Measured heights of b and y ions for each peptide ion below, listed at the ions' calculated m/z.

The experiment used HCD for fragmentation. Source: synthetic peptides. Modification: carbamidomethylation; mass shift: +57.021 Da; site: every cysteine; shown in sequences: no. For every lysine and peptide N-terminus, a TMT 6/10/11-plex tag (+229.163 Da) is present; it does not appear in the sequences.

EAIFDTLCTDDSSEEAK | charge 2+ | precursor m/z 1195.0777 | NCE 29
805.429[10000] = b5+
879.462[7002] = y6+
543.334[6499] = b3+
994.489[4500] = y7+
1584.726[4500] = y12+
447.313[3999] = y2+
376.276[3501] = y1+
1019.561[3501] = b7+
1395.666[3501] = b10+
1510.693[3501] = b11+
359.213[3000] = b1+
430.250[3000] = b2+
690.402[3000] = b4+
1370.594[3000] = y10+
576.355[2500] = y3+
906.477[2000] = b6+
1210.564[2000] = y9+
1179.592[1500] = b8+
1483.678[1500] = y11+
705.398[1000] = y4+
1109.516[1000] = y8+
1280.639[1000] = b9+
1699.753[1000] = y13+
1846.821[1000] = y14+

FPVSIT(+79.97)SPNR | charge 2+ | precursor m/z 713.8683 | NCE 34
377.239[10000] = b1+
473.247[2500] = y4+
175.119[1600] = y1+
660.392[1500] = b4+
386.215[1200] = y3+
573.360[1200] = b3+
773.476[500] = b5+
1050.498[200] = y9+
289.162[100] = y2+

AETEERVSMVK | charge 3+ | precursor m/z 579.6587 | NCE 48
376.276[10000] = y1+
430.250[6699] = b2+
301.207[4800] = b1+
660.340[4600] = b4+
475.344[4500] = y2+
531.298[3799] = b3+
693.417[3101] = y4+
789.383[2100] = b5+
606.385[1500] = y3+
792.485[1200] = y5+
539.318[1100] = y7++
473.246[900] = b6++
474.797[900] = y6++
566.296[400] = b8++
654.363[400] = y9++
631.816[200] = b9++

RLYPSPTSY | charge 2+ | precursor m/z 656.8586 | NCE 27
566.322[10000] = b8++
522.806[8398] = b7++
467.214[5698] = y4+
662.419[5200] = b3+
846.503[5200] = b5+
269.113[4500] = y2+
651.298[3601] = y6+
1044.604[2500] = b7+
423.755[2400] = b5++
182.081[2000] = y1+
386.271[1300] = b1+
814.362[1200] = y7+
472.282[1100] = b6++
499.355[1000] = b2+
380.239[700] = b4++
554.246[600] = y5+
1131.636[600] = b8+
759.471[500] = b4+
370.161[400] = y3+